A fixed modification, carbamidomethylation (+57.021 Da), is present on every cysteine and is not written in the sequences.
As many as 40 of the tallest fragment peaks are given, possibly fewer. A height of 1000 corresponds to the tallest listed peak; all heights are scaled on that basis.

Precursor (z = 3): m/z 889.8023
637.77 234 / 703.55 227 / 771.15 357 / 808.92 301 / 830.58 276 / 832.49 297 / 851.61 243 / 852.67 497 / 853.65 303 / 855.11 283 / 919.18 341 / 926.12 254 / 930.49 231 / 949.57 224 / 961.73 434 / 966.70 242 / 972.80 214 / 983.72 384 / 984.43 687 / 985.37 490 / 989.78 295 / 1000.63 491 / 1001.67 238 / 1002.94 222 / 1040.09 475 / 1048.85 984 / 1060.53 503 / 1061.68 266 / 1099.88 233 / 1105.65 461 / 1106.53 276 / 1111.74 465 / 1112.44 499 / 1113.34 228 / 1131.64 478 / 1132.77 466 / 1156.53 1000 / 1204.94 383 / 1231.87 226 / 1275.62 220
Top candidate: DELTLEGIKQFYVAVEKEEWKL, probability 90%
Mods: none; Chemical formula: C124H191N27O38; Bond coverage: 10 of 21; Observed mass: 2666.385 Da; Order taken from the database: E2-L5, G7-Q10, F11-V13, K17-E19, K21-L22
Annotated peaks:
637.77 234 b11^2 or y15^3 / 703.55 227 none / 771.15 357 y12^2 / 808.92 301 none / 830.58 276 none / 832.49 297 y6 / 851.61 243 y21^3 / 852.67 497 none / 853.65 303 none / 855.11 283 none / 919.18 341 none / 926.12 254 none / 930.49 231 none / 949.57 224 none / 961.73 434 y7 / 966.70 242 none / 972.80 214 none / 983.72 384 none / 984.43 687 y16^2 / 985.37 490 none / 989.78 295 none / 1000.63 491 none / 1001.67 238 none / 1002.94 222 none / 1040.09 475 none / 1048.85 984 y17^2 / 1060.53 503 y8 / 1061.68 266 y8+i / 1099.88 233 none / 1105.65 461 none / 1106.53 276 none / 1111.74 465 b19^2 / 1112.44 499 none / 1113.34 228 none / 1131.64 478 y9 / 1132.77 466 none / 1156.53 1000 none / 1204.94 383 b20^2 / 1231.87 226 none / 1275.62 220 none

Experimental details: Taxon: Schizosaccharomyces pombe OY26. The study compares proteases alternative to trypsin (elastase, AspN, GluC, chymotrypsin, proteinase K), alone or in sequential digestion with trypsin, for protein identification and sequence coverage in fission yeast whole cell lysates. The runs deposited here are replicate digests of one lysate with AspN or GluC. Sample details: strain: oy26; material: whole cell lysate; extract: in-gel digest with AspN. Proteins were proteolysed with Asp-N. How were the spectra acquired? On LTQ Orbitrap Elite, using CID. Fragment tolerance: 0.5 m/z.